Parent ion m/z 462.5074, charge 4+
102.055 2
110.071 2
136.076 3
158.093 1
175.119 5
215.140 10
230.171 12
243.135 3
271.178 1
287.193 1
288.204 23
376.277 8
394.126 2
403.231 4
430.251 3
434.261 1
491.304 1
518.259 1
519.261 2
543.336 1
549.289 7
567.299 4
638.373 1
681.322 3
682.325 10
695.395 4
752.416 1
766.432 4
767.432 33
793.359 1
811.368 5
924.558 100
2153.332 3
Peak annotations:
| m/z | ion |
|---|---|
| 175.119 | y1 +R |
| 430.251 | b2 +(+229.16)-AE |
| 543.336 | b3 +L |
| 158.093 | y1-NH3 |
| 102.055 | immonium E |
| 110.071 | immonium H |
| 230.171 | intact tag |
Potential peptides:
1) (+229.16)-AELQTALAHTQHAAR (confidence 60%)
Observed mass: 1846.000 Da

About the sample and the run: Taxonomy: Homo sapiens. The sample: strain: iPSC line with NKX2-1 GFP and SFTPC tdTomato reporters; material: iPSC-derived alveolar epithelial type 2 cells; genotype: doxycycline-inducible KRAS G12D in AAVS1; extract: whole proteome; tmt mix: doxycycline vs vehicle. Enzyme used for proteolysis: trypsin. Source instrument: Q Exactive HF-X. Charge deconvolution was applied to those fragments whose charge was readable.